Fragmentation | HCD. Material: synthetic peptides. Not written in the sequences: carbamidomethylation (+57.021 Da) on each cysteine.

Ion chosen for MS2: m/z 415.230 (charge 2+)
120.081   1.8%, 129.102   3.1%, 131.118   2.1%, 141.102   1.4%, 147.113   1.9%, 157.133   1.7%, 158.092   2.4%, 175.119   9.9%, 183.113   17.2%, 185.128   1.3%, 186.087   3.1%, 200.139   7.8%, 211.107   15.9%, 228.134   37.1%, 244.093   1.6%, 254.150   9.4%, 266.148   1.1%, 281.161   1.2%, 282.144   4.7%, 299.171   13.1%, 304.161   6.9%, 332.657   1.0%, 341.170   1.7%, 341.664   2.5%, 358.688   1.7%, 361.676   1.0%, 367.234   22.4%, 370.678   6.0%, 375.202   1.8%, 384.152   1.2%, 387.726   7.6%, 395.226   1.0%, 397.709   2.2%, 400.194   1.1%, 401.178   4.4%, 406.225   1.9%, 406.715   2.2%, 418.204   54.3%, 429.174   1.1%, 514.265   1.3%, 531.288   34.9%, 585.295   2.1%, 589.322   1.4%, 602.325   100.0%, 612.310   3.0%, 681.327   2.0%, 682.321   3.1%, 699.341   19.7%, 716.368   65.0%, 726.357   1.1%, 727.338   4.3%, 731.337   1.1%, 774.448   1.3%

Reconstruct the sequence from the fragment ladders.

A precursor at m/z 415.230 with charge 2+ means a neutral mass of 828.445 Da.

y series, C-terminal residue first, counted from water plus a proton (19.018):
y1 175.119: +156.101 = R
y2 304.161: +129.042 = E
y3 418.204: +114.043 = N
y4 531.288: +113.084 = L/I
y5 602.325: +71.037 = A
y6 716.368: +114.043 = N
The gap from the last y ion to the whole peptide (MH+) is 113.08, which corresponds to L/I

b ladder (N-terminus first), start = proton (1.007):
b2 228.134: +227.127 = possibly A + R, or L/I + N, or Q + V
b3 299.171: +71.037 = A

Assigned peptide LNALNER, theoretical mass 828.445 Da. Telling L from I takes more than these masses.

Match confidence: secure
Peak labels: y5 (602.325) | y6 (716.368) | y3 (418.204) | b2 (228.134) | y4 (531.288) | y6-NH3 (699.341) | b2-NH3 (211.107) | b3 (299.171) | y1 (175.119) | a2 (200.139) | y2 (304.161) | b3-NH3 (282.144) | y3-NH3 (401.178) | int(NA) (186.087) | y1-NH3 (158.092) | precursor-NH3^2+ (406.715) | y5-NH3 (585.295) | precursor-H2O^2+ (406.225) | y6^2+ (358.688) | int(AL-CO) (157.133) | int(NE) (244.093) | y4-NH3 (514.265) | int(AL) (185.128) | b3-H2O (281.161) | y4^2+ (266.148) | y3-H2O (400.194) | b4-NH3 (395.226)